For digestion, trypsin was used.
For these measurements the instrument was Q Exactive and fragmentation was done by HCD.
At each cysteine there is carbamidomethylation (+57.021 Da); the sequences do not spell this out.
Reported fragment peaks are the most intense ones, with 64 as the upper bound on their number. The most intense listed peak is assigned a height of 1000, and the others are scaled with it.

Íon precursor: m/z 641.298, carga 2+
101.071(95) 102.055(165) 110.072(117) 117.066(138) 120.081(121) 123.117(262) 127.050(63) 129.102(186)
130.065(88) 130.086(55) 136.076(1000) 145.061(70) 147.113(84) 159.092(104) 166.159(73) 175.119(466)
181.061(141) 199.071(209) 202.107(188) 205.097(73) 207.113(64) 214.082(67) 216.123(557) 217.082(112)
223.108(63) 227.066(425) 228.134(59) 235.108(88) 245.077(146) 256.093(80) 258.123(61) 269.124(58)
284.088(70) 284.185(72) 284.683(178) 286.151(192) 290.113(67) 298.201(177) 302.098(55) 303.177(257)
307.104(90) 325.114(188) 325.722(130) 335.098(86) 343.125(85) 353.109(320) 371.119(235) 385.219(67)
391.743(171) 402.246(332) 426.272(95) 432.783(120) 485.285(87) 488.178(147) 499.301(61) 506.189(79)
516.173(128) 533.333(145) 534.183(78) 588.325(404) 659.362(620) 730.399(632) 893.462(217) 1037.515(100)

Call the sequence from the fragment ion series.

The precursor at m/z 641.298 with charge 2+ has a neutral mass of 1280.581 Da.

y ladder, read from the C-terminal end, beginning with water plus a proton (19.018):
y1 175.119: +156.101 = R
y2 303.177: +128.058 = Q
y3 402.246: +99.069 = V
y4 588.325: +186.079 = W
y5 659.362: +71.037 = A
y6 730.399: +71.037 = A
y7 893.462: +163.063 = Y
y9 1037.515: +144.053 = perhaps G + S (order unknown)
Delta mass, final y ion to intact peptide (MH+): 244.07 = perhaps D + E, or M(+15.99) + P (order unknown)

b series (read from the N-terminus; start 1.007, a proton):
b2 245.077: +244.070 = perhaps D + E, or M(+15.99) + P (order unknown)
b3 302.098: +57.021 = G

From b 302.098, y 893.462 and the neutral mass: 87.04 = S

Together the steps give [244.070 Da]GSYAAWVQR, with each open stretch written as its mass.

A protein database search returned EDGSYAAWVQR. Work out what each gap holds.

The gap of 244.070 is ED, calculated 244.070.
Whole peptide: calculated 1280.579 Da, measured 1280.581.

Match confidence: 0.99
Interpreted peaks:
Q immonium 101.071
a1 102.055
int GS-CO 117.066
int GS-H2O 127.050
Y immonium 136.076
int GS 145.061
W immonium 159.092
y1 175.119
int YA-CO 207.113
a2 217.082
b2-H2O 227.066
int VQ 228.134
int YA 235.108
b2 245.077
int AW 258.123
b3-H2O 284.088
y2-NH3 286.151
b3 302.098
y2 303.177
b4-H2O 371.119
y3-NH3 385.219
y3 402.246
b5-H2O 534.183
y4 588.325
y5 659.362
y6 730.399
y7 893.462
y9 1037.515